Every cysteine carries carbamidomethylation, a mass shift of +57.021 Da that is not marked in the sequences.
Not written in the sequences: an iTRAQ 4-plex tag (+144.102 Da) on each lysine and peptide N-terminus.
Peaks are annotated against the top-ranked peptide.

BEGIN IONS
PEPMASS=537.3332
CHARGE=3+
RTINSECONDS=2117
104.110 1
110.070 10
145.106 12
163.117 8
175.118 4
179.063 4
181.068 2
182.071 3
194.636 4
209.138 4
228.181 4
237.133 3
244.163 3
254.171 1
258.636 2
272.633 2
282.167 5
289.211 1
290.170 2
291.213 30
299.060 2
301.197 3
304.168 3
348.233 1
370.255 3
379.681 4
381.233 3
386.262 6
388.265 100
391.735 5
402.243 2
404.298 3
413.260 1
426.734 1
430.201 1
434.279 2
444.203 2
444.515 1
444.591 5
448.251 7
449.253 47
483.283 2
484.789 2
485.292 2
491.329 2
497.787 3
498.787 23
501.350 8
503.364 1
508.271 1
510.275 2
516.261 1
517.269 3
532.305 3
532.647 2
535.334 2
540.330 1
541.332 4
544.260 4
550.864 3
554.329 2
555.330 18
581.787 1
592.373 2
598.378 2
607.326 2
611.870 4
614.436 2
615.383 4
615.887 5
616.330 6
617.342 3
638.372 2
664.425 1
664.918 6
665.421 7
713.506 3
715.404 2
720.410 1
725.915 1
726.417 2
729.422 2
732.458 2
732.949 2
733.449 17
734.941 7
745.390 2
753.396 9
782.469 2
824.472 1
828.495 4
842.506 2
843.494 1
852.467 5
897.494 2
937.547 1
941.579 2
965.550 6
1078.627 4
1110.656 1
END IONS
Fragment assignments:
imm. H	110.070
whole tag	145.106
y2(2+)	194.636
a1	254.171
b1	282.167
y1	291.213
y2-H2O	370.255
b2	381.233
y2	388.265
b4(2+)	391.735
int EK	402.243
b5(2+)	449.253
b6(2+)	498.787
y3	501.350
b3	510.275
int EKD	517.269
y7(2+)	550.864
b7(2+)	555.330
b8(2+)	611.870
y4	614.436
y8(2+)	615.383
y8(2+)+i	615.887
int VEKD	616.330
int VEKD+i	617.342
y9(2+)	664.918
y9(2+)+i	665.421
y5	713.506
b4	782.469
b5	897.494
Interpretation: HVEKDVLIPK (prob. 99%)
Theoretical neutral mass: 1608.9928 Da
Precursor error: -9.4 ppm
Share of listed intensity explained: 61%
Organism: Homo sapiens
Observed mass: 1608.978 Da
Residues whose order the peaks leave open: none

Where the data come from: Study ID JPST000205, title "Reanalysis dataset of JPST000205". Species of origin: Homo sapiens. Conditions of this sample: strain: HCT116; material: cells; health: colorectal cancer; itraq mix: metastatic clone (116, 117) vs non-metastatic parent clone (114, 115). Digestion protease: trypsin. Run on LTQ Orbitrap Velos.